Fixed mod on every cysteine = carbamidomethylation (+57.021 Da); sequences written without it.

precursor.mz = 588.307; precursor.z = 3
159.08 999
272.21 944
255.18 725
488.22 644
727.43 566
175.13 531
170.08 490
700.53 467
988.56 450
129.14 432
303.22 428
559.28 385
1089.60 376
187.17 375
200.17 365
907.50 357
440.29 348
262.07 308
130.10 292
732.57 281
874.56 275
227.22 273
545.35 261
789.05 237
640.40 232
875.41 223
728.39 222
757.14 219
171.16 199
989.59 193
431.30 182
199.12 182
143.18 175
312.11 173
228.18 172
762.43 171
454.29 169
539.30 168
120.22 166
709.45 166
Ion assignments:
175.13,y1
303.22,y2
440.29,y3
539.30,y4
640.40,y5
727.43,y6
874.56,y7
988.56,y8
1089.60,y9
545.35,y9++
732.57,y13++
789.05,y14++
709.45,y6-H2O
272.21,a2
120.22,immonium F
159.08,immonium W
728.39,y6 iso1
989.59,y8 iso1
Best match: WLGGM[Oxidation]LTNFSTVHKR 0.99
Modified residues: oxidation on M5
Formula: C79H123N23O21S
Bonds covered: 11 of 14
Protein: Small ribosomal subunit protein uS2 (rpsB, A0QVB8)
Precursor neutral mass: 1761.899 Da
Residues whose order the peaks leave open: G3-L6

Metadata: Origin (species): Mycolicibacterium smegmatis. Sample conditions: material: whole cells; medium: Middlebrook 7H9; time: mid-exponential phase (OD600 0.8); genotype: nagA deletion mutant. Cleaved with trypsin. Instrument of acquisition: Orbitrap Fusion. Fragment tolerance: 0.5 m/z.